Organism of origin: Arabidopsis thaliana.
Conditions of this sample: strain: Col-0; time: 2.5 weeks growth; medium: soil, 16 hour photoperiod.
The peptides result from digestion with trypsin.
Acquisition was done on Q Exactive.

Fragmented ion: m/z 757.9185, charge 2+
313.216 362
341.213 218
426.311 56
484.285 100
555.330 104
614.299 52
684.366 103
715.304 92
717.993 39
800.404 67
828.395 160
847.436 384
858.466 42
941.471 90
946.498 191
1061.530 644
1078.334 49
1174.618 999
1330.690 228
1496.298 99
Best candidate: LAGVLDVYEAHLSK (confident)
Modified residues: none | Chemical formula: C69H111N17O21 | Theoretical neutral mass: 1513.8140 Da | Mass error: +5.5 ppm | Intensity explained: 73% | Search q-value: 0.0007 | Protein match: Glutathione S-transferase F9 (GSTF9, O80852) | Neutral mass: 1513.822 Da | Order not shown by the fragments: L1-A2, G3-V4, H11-K14
Annotation: y10 1174.618 | y9 1061.530 | y7 847.436 | y12 1330.690 | b4 341.213 | y8 946.498 | y5 555.330 | y6 684.366 | y4 484.285